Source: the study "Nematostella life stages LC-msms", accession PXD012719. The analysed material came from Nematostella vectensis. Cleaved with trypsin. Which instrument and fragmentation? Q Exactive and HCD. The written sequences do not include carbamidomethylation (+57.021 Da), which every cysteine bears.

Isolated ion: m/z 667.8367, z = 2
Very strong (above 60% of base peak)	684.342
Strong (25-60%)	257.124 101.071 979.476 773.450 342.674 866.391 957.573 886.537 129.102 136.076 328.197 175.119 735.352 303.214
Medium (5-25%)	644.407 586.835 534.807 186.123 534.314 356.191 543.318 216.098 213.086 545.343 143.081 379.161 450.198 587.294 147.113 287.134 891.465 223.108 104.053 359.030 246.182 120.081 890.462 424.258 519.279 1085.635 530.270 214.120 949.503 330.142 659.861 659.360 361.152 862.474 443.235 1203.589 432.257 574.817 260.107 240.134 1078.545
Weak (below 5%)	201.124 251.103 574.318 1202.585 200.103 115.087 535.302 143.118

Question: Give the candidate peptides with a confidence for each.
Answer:
* AANVLMSETGDVK 99%

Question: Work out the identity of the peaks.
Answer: 104.053 = immonium M; 115.087 = a(2); 129.102 = y(1)-H2O; 143.081 = b(2); 147.113 = y(1); 246.182 = y(2); 257.124 = b(3); 328.197 = a(4); 356.191 = b(4); 519.279 = y(5); 735.352 = y(7); 866.391 = y(8); 979.476 = y(9); 1078.545 = y(10)

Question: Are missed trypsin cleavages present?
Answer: It has none.